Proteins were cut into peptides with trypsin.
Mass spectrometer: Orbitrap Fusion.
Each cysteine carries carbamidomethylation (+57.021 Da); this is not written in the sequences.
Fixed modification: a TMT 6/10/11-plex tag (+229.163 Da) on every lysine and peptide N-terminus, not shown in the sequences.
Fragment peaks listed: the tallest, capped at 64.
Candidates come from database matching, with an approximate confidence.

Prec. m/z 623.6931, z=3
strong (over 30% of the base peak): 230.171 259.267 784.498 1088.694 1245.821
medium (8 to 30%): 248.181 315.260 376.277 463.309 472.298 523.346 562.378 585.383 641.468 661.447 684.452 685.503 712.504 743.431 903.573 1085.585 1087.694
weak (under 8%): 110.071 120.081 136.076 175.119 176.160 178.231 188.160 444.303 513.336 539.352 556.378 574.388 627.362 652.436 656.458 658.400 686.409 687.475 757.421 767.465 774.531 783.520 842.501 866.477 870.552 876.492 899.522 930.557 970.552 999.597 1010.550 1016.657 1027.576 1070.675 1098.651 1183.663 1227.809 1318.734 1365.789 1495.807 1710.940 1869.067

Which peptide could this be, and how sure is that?
RLGIN(+0.98)GEGVGYFK, probability 98%

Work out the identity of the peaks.
230.171  whole tag
376.277  y1
743.431  y4
523.346  y2
1085.585  y8
136.076  imm(Y)
1027.576  b8
120.081  imm(F)
1869.067  prec
539.352  b3-NH3
970.552  b7
686.409  y3
1183.663  b10
556.378  b3
652.436  b4-NH3
767.465  b5-NH3
899.522  y6
1010.550  b8-NH3
842.501  y5

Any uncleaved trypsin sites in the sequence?
The sequence shows 1: after R1.

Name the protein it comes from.
Uncharacterized RNA methyltransferase YfjO (yfjO, O31545), residues 24 to 36.

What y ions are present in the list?
y1, y2, y3, y4, y5, y6 and y8.

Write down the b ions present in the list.
b3, b7, b8 and b10.